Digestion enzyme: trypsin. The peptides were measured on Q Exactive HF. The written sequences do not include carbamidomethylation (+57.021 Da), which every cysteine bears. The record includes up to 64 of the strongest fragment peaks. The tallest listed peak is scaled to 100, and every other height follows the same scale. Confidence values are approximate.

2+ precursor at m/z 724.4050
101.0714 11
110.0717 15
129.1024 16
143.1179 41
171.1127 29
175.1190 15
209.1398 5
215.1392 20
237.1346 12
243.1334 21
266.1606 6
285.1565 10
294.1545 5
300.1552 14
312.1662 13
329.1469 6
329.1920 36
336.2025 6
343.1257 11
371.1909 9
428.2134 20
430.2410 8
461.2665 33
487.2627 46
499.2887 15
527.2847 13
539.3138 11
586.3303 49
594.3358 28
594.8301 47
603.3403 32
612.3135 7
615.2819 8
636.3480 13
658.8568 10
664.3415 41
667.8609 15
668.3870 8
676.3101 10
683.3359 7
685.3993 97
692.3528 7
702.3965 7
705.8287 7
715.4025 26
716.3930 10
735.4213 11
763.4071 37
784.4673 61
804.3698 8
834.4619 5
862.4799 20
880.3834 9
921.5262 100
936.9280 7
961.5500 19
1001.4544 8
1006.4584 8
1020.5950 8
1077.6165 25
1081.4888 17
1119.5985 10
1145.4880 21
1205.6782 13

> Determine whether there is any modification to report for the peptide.
None to report.

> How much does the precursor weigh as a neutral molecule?
By the relation M = (m/z − 1.00728) × 2, M is 1446.795 Da.

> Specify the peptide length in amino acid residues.
Peptide length = 14 residues.

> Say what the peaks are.
175.1190 y(1)+ +R | 329.1920 y(3)+ +PG | 430.2410 y(4)+ +T | 487.2627 y(5)+ +G | 586.3303 y(6)+ +V | 685.3993 y(7)+ +V | 784.4673 y(8)+ +V | 921.5262 y(9)+ +H | 461.2665 y(9)++ | 1020.5950 y(10)+ +V | 1077.6165 y(11)+ +G | 539.3138 y(11)++ | 1205.6782 y(12)+ +Q | 603.3403 y(12)++ | 667.8609 y(13)++ +E | 243.1334 b(2)+ +LE | 371.1909 b(3)+ +Q | 428.2134 b(4)+ +G | 527.2847 b(5)+ +V | 664.3415 b(6)+ +H | 763.4071 b(7)+ +V | 862.4799 b(8)+ +V | 961.5500 b(9)+ +V | 312.1662 y(3)-NH3+ | 594.3358 y(12)-H2O++ | 594.8301 y(12)-NH3++ | 658.8568 y(13)-H2O++ | 215.1392 a(2)+ | 499.2887 a(5)+ | 636.3480 a(6)+ | 715.4025 precursor-H2O++ | 209.1398 internal VH-CO | 237.1346 internal VH | 285.1565 internal QGV | 294.1545 internal GVH | 336.2025 internal VHV | 101.0714 immonium Q | 110.0717 immonium H

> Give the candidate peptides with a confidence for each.
LEQGVHVVVGTPGR
How sure: confident, 99%
Not ruled out: n/a
Likely interfering peptide: AVELSFDHKPEDQPEM(ox)QR (3+, m/z 724.67): 171.1127 b(2)+ | 300.1552 b(3)+ | 676.3101 y(5)+ | 804.3698 y(6)+ | 1145.4880 y(9)+